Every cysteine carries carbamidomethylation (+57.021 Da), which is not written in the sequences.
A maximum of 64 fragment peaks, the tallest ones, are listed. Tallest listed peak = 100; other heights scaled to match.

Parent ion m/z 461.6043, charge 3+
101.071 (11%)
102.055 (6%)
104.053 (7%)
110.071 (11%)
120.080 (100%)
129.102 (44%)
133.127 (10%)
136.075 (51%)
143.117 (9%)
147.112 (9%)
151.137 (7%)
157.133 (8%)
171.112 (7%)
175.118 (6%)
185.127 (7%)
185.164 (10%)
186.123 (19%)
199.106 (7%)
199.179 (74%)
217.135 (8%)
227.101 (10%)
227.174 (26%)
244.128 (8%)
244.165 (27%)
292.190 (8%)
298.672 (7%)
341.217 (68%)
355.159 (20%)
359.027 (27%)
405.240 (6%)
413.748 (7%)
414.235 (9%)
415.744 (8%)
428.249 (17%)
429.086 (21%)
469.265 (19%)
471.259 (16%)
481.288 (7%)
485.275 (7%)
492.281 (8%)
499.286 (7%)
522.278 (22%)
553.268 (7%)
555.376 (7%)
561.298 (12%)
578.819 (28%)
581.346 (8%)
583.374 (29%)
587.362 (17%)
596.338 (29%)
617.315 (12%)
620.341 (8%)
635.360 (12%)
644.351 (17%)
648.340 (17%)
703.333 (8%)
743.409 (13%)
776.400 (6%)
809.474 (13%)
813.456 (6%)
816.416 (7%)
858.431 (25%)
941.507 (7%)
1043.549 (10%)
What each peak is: 147.112 y1+; 244.165 y2+; 341.217 y3+; 171.112 y3++; 428.249 y4+; 499.286 y5+; 596.338 y6+; 298.672 y6++; 743.409 y7+; 858.431 y8+; 1043.549 y10+; 522.278 y10++; 578.819 y11++; 635.360 y12++; 227.174 b2+; 129.102 y1-H2O+; 199.179 a2+; 186.123 int. GK; 244.128 int. KD; 414.235 int. LGKD; 120.080 immonium F
Proposed sequence: LLLGKDFPASPPK - confident, 99%
Modified residues: none
Calculated mass: 1381.7969 Da
Explained intensity: 53%
Protein match: Ubiquitin-conjugating enzyme E2 S (UBE2S, Q16763)
Residues: 64-76
Organism: Homo sapiens
Neutral mass: 1381.791 Da

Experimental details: Derived from Homo sapiens. Sample details: extract: whole proteome; method: triplex SILAC (light/medium/heavy), basic reversed-phase fractionation, Q Exactive; silac mix: light lenalidomide 1 uM, medium lenalidomide 10 uM, heavy DMSO; fraction: 20. Digestion protease: trypsin. Fragmentation type: HCD.